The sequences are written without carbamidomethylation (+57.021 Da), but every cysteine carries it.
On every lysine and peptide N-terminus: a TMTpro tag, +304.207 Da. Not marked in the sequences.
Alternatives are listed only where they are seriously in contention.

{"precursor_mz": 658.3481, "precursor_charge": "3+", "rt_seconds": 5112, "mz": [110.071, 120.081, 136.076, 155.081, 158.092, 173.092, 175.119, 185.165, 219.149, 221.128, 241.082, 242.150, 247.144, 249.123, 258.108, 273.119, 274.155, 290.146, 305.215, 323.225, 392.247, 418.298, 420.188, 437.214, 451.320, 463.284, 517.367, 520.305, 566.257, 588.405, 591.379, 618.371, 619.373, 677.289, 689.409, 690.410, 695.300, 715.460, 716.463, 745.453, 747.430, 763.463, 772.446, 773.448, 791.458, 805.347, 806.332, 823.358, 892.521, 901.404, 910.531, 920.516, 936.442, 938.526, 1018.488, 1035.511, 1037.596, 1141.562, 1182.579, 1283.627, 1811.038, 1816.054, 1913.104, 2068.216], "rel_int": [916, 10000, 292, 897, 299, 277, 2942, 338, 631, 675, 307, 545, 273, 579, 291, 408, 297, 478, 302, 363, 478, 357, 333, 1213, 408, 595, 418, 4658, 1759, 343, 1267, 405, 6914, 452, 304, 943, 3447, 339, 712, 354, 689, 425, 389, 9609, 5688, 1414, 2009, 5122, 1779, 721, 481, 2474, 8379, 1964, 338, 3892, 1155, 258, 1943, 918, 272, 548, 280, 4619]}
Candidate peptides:
* SAGVATFVIQEEFDR (60%)
* SAGVATFVLQEEFDR (35%)
Precursor neutral mass: 1972.022 Da
Ion assignments (first sequence): 120.08 [imm. F]; 155.08 [internal AT-18]; 158.09 [y1-17]; 173.09 [internal AT]; 175.12 [y1]; 219.15 [internal FV-28]; 221.13 [internal TF-28]; 242.15 [internal IQ]; 247.14 [internal FV]; 249.12 [internal TF]; 258.11 [internal QE]; 273.12 [y2-17]; 290.15 [y2]; 305.22 [intact tag]; 392.25 [b1]; 420.19 [y3-17]; 437.21 [y3]; 463.28 [b2]; 520.31 [b3]; 566.26 [y4]; 591.38 [a4]; 619.37 [b4]; 677.29 [y5-18]; 690.41 [b5]; 695.30 [y5]; 763.46 [a6]; 773.45 [b6-18]; 791.46 [b6]; 805.35 [y6-18]; 806.33 [y6-17]; 823.36 [y6]; 910.53 [a7]; 920.52 [b7-18]; 936.44 [y7]; 938.53 [b7]; 1018.49 [y8-17]; 1035.51 [y8]; 1037.60 [b8]; 1182.58 [y9]; 1283.63 [y10]

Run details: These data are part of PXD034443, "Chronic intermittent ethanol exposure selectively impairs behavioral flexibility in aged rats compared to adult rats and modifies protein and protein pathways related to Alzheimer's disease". In terms of species, the sample is from Rattus norvegicus. Sample details: material: hippocampus; time: young adult (8 weeks old at start); tmt mix: ethanol gavage and water gavage rats; fraction: 22. Proteins were cut into peptides with trypsin. The experiment used Q Exactive HF as its mass spectrometer.